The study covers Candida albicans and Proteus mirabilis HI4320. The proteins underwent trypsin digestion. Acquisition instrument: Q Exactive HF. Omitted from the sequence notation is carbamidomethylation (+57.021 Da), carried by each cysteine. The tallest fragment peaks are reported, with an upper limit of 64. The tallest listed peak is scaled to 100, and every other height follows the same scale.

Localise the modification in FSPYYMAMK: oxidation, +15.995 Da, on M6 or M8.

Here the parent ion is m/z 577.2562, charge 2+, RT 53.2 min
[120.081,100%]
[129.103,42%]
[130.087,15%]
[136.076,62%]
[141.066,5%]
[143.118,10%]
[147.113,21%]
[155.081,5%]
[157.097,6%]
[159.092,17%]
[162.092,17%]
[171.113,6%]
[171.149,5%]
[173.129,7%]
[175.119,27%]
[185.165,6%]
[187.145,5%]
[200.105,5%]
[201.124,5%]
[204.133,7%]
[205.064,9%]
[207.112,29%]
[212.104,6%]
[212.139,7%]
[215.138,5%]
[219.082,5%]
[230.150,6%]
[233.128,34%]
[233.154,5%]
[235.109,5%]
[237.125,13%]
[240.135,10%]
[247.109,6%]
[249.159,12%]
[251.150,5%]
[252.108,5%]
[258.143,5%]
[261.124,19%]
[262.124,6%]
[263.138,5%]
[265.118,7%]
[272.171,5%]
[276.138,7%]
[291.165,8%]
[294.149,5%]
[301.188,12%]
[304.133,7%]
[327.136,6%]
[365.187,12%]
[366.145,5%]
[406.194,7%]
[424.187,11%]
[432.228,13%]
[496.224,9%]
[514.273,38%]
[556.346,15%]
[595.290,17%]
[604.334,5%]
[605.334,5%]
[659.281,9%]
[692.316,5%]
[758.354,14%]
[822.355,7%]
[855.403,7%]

y2 at 294.149 and y3 at 365.187 will fit M8 but will not fit M6. The modified site is M8, giving FSPYYMAM(+15.99)K.

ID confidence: very high, 99%
Fragment assignments:
* 147.113 = y1
* 294.149 = y2
* 365.187 = y3
* 496.224 = y4
* 822.355 = y6
* 235.109 = b2
* 129.103 = y1-H2O
* 130.087 = y1-NH3
* 230.150 = y2-CH4SO
* 276.138 = y2-H2O
* 301.188 = y3-CH4SO
* 432.228 = y4-CH4SO
* 595.290 = y5-CH4SO
* 758.354 = y6-CH4SO
* 207.112 = a2
* 424.187 = int PYY
* 120.081 = immonium F
* 136.076 = immonium Y